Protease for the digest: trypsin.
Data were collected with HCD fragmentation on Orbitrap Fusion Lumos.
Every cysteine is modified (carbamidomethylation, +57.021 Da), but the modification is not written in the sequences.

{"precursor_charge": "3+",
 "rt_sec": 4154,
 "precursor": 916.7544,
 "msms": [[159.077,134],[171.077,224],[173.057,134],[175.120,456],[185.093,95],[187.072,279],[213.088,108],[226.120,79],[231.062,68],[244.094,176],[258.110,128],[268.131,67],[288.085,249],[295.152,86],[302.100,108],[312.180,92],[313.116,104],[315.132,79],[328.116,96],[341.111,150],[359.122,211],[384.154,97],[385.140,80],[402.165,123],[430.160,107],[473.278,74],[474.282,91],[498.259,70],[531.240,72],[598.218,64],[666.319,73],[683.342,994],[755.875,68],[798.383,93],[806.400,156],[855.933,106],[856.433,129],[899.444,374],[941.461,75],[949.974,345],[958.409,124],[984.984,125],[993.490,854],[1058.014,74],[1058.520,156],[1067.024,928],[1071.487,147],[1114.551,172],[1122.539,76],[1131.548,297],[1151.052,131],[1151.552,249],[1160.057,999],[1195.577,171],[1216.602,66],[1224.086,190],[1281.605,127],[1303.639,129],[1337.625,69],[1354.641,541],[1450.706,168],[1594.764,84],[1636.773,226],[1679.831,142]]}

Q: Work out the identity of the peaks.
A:
| m/z | ion |
|---|---|
| 175.120 | y1 +R |
| 312.180 | y2 +H |
| 498.259 | y3 +W |
| 683.342 | y5 +GQ |
| 958.409 | y7 +CD |
| 1071.487 | y8 +L |
| 1354.641 | y11 +PSV |
| 755.875 | y12^2 +R |
| 806.400 | y13^2 +T |
| 855.933 | y14^2 +V |
| 899.444 | y15^2 +S |
| 949.974 | y16^2 +T |
| 993.490 | y17^2 +S |
| 1067.024 | y18^2 +F |
| 1131.548 | y19^2 +E |
| 1160.057 | y20^2 +G |
| 1195.577 | y21^2 +A |
| 1224.086 | y22^2 +G |
| 1281.605 | y23^2 +D |
| 187.072 | b2 +AD |
| 302.100 | b3 +D |
| 359.122 | b4 +G |
| 430.160 | b5 +A |
| 295.152 | y2-NH3 |
| 666.319 | y5-NH3 |
| 1337.625 | y11-NH3 |
| 1594.764 | y13-NH3 |
| 941.461 | y16-NH3^2 |
| 984.984 | y17-NH3^2 |
| 1058.014 | y18-H2O^2 |
| 1058.520 | y18-NH3^2 |
| 1122.539 | y19-H2O^2 |
| 1151.052 | y20-H2O^2 |
| 1151.552 | y20-NH3^2 |
| 341.111 | b4-H2O |
| 598.218 | b7-H2O |
| 159.077 | a2 |
| 402.165 | a5 |
| 173.057 | int. DG |
| 185.093 | int. PS |
| 231.062 | int. DD |
| 244.094 | int. DGA |
| 258.110 | int. AGE |
| 288.085 | int. DDG |
| 315.132 | int. GAGE |
| 856.433 | y14^2 isotope |

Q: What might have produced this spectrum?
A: ADDGAGEFSTSVTRPSVLCDGQWHR
Conf.: almost certain, 99%

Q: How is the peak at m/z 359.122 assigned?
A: Ion b4 is the peak at m/z 359.122: the first 4 residues (ADDG), charge 1+.

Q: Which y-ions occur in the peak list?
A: y1, y2, y3, y5, y7, y8, y11, y12, y13, y14, y15, y16, y17, y18, y19, y20, y21, y22 and y23.

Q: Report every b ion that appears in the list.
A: b2, b3, b4 and b5.